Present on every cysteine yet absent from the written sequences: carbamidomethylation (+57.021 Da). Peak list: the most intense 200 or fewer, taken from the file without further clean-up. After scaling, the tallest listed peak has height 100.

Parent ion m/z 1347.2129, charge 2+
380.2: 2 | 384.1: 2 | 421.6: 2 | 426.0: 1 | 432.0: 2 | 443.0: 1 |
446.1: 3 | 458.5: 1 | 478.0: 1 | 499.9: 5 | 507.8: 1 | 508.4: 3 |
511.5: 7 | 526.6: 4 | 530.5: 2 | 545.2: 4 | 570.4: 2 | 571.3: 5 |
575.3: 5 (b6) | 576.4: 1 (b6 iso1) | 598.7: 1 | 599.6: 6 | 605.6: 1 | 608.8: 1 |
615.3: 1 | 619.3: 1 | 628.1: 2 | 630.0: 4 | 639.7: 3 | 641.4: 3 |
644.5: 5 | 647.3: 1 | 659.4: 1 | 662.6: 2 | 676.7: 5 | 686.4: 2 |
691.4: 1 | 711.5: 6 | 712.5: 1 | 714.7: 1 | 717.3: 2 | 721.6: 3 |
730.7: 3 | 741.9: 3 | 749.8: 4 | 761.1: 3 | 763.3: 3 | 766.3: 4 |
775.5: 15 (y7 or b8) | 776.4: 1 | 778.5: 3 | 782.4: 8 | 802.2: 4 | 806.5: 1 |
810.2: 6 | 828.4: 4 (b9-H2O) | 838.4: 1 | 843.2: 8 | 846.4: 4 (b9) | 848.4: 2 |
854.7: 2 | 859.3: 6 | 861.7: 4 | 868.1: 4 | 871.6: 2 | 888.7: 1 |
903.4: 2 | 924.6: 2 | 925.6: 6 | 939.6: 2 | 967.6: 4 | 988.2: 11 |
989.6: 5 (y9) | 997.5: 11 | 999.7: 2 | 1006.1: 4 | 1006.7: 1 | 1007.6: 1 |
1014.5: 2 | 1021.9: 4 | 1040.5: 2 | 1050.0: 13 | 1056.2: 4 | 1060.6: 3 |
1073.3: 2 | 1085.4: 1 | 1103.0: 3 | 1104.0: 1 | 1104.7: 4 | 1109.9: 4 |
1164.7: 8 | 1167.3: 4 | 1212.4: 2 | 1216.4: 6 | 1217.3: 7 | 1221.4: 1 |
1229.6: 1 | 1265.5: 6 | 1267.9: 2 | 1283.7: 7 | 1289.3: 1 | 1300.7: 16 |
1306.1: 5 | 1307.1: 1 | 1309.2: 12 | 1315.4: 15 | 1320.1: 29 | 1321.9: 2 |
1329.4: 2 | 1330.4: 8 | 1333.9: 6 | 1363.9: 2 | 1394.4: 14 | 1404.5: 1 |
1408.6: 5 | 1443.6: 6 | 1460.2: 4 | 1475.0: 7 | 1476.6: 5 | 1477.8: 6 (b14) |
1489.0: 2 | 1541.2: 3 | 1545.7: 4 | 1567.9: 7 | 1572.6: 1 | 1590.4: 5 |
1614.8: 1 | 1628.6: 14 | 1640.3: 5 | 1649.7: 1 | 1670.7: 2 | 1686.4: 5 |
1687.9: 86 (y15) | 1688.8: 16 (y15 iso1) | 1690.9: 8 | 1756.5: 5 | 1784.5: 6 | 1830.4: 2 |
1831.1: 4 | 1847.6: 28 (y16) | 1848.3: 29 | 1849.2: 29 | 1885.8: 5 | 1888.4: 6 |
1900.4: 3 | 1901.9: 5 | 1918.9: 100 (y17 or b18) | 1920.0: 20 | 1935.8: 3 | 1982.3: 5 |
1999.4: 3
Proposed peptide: M[Oxidation]LGSAVSIACPNFILNTIVAEELSK
Estimated confidence: probable, 90%
Molecular formula: C118H197N29O38S2
Theoretical neutral mass: 2692.3816 Da
Precursor mass error: +11.0 ppm
Backbone bonds with an ion: 5 of 24
Protein's organism: Anaerotignum neopropionicum
Stretches of unproven order: M1-V6, S7-A9, P11-I14, L15-N16, T17-K25

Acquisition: Organisms in this study: Acetobacterium wieringae and Anaerotignum neopropionicum DSM 3847. Conditions of this sample: strain: Acetobacterium wieringae strain JM + Anaerotignum neopropionicum DSM 3847; material: cell pellet; treatment: carbon monoxide with 20 mM acetate; medium: basal medium with 1 mM formate, 0.1 g/L yeast extract, 20 mM acetate, CO/N2/CO2 (50:30:20) headspace; time: day 4; extract: SDS lysate, in-gel trypsin digest; fraction: gel slice 1. Protein digestion was performed with trypsin. Spectra were acquired by CID fragmentation; the instrument was LTQ Orbitrap. Expect fragment mass errors of up to 0.5 m/z.